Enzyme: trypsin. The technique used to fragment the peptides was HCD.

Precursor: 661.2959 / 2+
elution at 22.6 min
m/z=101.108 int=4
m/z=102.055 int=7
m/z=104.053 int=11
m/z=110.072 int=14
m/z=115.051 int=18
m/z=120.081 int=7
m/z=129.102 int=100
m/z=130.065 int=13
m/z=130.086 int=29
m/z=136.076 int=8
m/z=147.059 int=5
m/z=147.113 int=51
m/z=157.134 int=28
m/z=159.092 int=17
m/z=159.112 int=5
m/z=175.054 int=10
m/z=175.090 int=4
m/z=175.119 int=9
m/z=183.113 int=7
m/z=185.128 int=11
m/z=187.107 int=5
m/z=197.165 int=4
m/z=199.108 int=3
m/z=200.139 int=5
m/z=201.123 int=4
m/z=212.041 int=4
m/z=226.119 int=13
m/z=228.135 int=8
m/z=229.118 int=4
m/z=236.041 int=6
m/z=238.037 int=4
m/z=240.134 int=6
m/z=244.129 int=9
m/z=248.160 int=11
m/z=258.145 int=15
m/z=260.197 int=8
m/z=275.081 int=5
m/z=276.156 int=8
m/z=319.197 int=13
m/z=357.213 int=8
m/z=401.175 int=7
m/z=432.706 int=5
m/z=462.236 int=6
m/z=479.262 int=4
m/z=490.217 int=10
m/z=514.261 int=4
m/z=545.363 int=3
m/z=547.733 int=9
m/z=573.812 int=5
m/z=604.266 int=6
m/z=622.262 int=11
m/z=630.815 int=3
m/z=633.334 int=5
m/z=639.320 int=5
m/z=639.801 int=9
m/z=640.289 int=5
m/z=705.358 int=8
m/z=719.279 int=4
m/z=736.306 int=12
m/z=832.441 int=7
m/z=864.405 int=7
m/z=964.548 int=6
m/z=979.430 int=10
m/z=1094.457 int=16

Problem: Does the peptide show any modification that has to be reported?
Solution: Yes. What should be reported: carbamylation on the N-terminus and carbamidomethylation on C7.

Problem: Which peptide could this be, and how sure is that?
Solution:
1. [+43.0058]-ALDDKNC[+57.0215]WEK: very high

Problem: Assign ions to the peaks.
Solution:
ion	m/z
y1-H2O	129.102
y1	147.113
y1-NH3	130.086
b1	115.051
immonium W	159.092
y8	1094.457
y2-H2O	258.145
y5	736.306
y4	622.262
y7	979.430
y7++	490.217
y8++	547.733
b2	228.135
y2	276.156
y6	864.405
immonium E	102.055
y3	462.236
y6++	432.706
a2	200.139
immonium K	101.108
y5-NH3	719.279

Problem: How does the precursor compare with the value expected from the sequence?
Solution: The m/z calculates to 661.2957, so the error is +0.3 ppm.

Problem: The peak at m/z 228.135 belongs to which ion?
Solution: That's b2 at m/z 228.135, in other words the first 2 residues (AL), charge 1+.